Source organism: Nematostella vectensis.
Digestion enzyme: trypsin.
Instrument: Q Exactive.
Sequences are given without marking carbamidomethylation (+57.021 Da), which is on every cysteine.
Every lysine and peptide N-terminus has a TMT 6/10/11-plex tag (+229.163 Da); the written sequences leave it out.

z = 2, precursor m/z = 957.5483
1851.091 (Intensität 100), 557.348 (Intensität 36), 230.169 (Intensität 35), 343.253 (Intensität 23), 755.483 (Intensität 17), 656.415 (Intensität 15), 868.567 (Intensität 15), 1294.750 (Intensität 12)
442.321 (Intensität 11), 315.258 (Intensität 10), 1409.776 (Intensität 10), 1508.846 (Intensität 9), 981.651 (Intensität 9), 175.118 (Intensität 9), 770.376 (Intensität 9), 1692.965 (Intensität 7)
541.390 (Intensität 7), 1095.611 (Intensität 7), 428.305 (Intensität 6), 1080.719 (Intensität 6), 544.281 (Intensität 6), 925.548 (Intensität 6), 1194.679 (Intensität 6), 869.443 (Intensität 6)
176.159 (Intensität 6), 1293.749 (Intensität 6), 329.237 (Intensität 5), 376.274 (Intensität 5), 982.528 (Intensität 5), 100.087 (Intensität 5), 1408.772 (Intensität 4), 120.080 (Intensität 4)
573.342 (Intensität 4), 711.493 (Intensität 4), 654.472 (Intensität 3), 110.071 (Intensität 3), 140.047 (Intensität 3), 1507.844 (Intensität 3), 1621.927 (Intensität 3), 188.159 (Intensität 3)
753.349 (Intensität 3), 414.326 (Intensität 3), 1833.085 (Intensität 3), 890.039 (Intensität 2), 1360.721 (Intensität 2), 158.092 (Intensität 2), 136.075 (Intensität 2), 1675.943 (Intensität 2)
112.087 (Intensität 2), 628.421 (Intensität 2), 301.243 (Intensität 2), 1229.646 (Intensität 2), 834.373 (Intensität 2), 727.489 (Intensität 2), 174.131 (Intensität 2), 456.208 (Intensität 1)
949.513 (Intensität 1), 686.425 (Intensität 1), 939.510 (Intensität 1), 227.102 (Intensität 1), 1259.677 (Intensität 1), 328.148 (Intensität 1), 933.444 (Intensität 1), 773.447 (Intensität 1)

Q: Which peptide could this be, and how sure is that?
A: LVDVVLIVPETQGM[Oxidation]R
Conf.: 0.99
Other contenders: none

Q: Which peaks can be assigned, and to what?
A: b3 557.348, tag ion 230.169, b1 343.253, b5 755.483, b4 656.415, b6 868.567, b2 442.321, a1 315.258, b7 981.651, y1 175.118, y7-CH4SO 770.376, y10-CH4SO 1095.611, b8 1080.719, y5-CH4SO 544.281, prec-CH4SO++ 925.548, y11-CH4SO 1194.679, y8-CH4SO 869.443, y12-CH4SO 1293.749, y9-CH4SO 982.528, y13-CH4SO 1408.772, y14-CH4SO 1507.844, a2 414.326, y1-NH3 158.092, immonium R-NH3 112.087, a4 628.421, y7 834.373, a5 727.489, int(PETQ) 456.208, int(PET) 328.148, y8 933.444

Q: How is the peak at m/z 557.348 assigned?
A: m/z 557.348 is labelled b3, which refers to the first 3 residues (LVD), charge 1+.

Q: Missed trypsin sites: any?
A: No.

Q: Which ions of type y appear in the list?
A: y1, y7 and y8.

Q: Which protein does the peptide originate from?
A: VWFA domain-containing protein (NEMVEDRAFT_v1g225879, A8DW18), residues 46 to 60.